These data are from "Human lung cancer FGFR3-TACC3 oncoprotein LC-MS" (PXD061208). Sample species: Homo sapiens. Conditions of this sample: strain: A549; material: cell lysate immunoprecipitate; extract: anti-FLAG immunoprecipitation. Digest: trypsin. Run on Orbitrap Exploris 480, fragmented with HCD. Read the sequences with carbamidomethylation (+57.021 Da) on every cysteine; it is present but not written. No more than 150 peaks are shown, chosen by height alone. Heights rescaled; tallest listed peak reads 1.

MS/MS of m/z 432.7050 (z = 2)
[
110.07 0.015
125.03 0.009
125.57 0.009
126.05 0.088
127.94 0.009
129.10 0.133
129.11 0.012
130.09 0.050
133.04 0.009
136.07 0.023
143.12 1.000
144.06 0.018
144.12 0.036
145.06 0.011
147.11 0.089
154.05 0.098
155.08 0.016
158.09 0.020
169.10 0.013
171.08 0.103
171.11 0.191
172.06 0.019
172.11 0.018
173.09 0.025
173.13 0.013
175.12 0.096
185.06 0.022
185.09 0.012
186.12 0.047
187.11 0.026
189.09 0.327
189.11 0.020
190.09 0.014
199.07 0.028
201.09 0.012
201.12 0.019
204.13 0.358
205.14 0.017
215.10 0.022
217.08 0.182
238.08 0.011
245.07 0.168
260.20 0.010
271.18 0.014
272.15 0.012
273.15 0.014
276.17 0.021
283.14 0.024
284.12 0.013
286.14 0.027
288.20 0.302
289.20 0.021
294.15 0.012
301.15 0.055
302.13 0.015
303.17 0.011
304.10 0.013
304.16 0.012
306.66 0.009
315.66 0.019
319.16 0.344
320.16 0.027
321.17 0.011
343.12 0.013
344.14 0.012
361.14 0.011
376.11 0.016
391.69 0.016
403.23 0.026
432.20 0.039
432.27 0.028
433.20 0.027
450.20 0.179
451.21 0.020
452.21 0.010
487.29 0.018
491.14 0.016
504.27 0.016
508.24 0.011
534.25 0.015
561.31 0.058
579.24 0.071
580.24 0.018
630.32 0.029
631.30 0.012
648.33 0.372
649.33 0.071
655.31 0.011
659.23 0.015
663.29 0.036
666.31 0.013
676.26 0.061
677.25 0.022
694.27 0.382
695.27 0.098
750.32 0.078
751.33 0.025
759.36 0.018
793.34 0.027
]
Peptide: SESGTDLR - almost certain
Elemental formula: C33H57N11O16
Monoisotopic mass: 863.3985 Da
Share of listed intensity explained: 26%
Bonds covered: 5 of 7
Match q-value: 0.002
Taxon: Homo sapiens
Precursor neutral mass: 863.395 Da
Residues the ladder does not order: S1-E2, S3-G4
Fragment annotation:
175.12,y1
288.20,y2
403.23,y3
504.27,y4
648.33,y6
217.08,b2
361.14,b4
158.09,y1-NH3
271.18,y2-NH3
272.15,y5-H2O++
630.32,y6-H2O
631.30,y6-NH3
315.66,y6-H2O++
759.36,y7-H2O
199.07,b2-H2O
343.12,b4-H2O
189.09,a2
129.11,immonium R
190.09,a2 M+1
289.20,y2 M+1
649.33,y6 M+1